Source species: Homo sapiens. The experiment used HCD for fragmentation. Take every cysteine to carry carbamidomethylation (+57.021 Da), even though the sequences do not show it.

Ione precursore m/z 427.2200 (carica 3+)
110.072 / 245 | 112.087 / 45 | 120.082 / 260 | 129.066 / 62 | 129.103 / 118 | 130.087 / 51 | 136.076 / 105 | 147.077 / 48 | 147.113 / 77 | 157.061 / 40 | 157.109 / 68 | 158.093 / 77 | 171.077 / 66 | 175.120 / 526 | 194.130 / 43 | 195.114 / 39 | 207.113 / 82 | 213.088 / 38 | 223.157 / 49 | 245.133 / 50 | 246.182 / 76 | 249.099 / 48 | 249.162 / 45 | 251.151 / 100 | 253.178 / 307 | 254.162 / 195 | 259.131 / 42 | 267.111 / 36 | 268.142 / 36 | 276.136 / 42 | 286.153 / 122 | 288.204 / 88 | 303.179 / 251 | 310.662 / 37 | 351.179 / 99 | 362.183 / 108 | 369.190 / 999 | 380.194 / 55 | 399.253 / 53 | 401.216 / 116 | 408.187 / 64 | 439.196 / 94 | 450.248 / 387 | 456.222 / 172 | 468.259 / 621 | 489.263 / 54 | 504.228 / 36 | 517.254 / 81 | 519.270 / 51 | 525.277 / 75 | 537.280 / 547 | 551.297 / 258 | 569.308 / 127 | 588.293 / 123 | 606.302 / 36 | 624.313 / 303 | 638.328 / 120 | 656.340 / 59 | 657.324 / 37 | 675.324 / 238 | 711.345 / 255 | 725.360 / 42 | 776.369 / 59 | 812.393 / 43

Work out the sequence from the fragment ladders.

Converting the precursor at m/z 427.2200 (3+) to neutral mass gives 1278.638 Da.

Series: y; read from: C-terminus; start: water plus a proton (19.018):
y1 175.120: +156.102 = R
y2 303.179: +128.059 = Q
y3 450.248: +147.069 = F
y4 537.280: +87.032 = S
y5 624.313: +87.033 = S
y6 711.345: +87.032 = S
y7 812.393: +101.048 = T
How far from the last y ion to MH+? 467.25 = a gap (residues unknown)

In the b series, reading runs from the N-terminus and begins at a proton (1.007):
b2 254.162: +253.155 = a mass that would fit P + R
b3 369.190: +115.028 = D
b4 468.259: +99.069 = V
b5 569.308: +101.049 = T
b6 656.340: +87.032 = S

From these steps alone: <253.155>DVTSSSFQR.

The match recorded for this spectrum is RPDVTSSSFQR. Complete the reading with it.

253.155 = RP (calculated 253.154)
Peptide mass: 1278.632 Da (calculated).

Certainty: secure
Assignments: imm. R-NH3 at 112.087; imm. F at 120.082; y1-H2O at 157.109; y1-NH3 at 158.093; y1 at 175.120; int. PD at 213.088; b2 at 254.162; int. FQ at 276.136; y2-NH3 at 286.153; y2 at 303.179; b3-H2O at 351.179; b3 at 369.190; y3 at 450.248; b4 at 468.259; y4-H2O at 519.270; y4 at 537.280; b5-H2O at 551.297; b5 at 569.308; y5-H2O at 606.302; y5 at 624.313; b6-H2O at 638.328; b6 at 656.340; y6 at 711.345; b7-H2O at 725.360; y7 at 812.393